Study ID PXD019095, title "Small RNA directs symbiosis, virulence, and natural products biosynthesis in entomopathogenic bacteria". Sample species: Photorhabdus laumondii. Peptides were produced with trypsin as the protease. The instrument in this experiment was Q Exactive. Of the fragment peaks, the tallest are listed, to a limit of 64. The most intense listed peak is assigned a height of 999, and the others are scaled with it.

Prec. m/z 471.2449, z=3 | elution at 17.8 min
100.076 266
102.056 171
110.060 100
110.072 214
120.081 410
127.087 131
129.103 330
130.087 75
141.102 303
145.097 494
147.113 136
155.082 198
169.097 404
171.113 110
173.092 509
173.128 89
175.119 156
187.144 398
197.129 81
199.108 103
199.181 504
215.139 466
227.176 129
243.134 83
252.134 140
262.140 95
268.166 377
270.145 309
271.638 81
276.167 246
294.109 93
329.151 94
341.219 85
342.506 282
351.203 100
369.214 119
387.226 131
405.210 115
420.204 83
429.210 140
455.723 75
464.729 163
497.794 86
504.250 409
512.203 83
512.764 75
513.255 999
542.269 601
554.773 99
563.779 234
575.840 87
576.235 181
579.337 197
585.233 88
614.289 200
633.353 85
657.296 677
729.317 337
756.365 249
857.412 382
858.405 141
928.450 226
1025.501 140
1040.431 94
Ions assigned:
y1 175.119
y2 276.167
y3 405.210
y4 542.269
y4++ 271.638
y5 657.296
y5++ 329.151
y6 756.365
y7 857.412
y7++ 429.210
y8 928.450
y8++ 464.729
y9 1025.501
y9++ 513.255
y10++ 563.779
b2 173.092
b4 387.226
y7-H2O++ 420.204
y8-H2O++ 455.723
y10-H2O++ 554.773
b2-H2O 155.082
b3-H2O 268.166
b4-H2O 369.214
a2 145.097
internal PA-CO 141.102
internal PA 169.097
internal TP-CO 171.113
internal TL-CO 187.144
internal TL-H2O 197.129
internal TP 199.108
internal TL 215.139
internal TPA-H2O 252.134
internal TPA 270.145
immonium E 102.056
immonium H 110.072
y7 isotope 858.405
Assignment: ATLTPATVN(deam)HETR
Estimated probability: 99%
Next best: none
PTMs: deamidation on N9; Molecular formula: C59H98N18O22; Matched intensity: 66%; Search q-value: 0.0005; Protein match: 2,3,4,5-tetrahydropyridine-2,6-dicarboxylate N-succinyltransferase (dapD, Q7N8Q0); Protein's organism: Photorhabdus laumondii; Order not shown by the fragments: A1-T2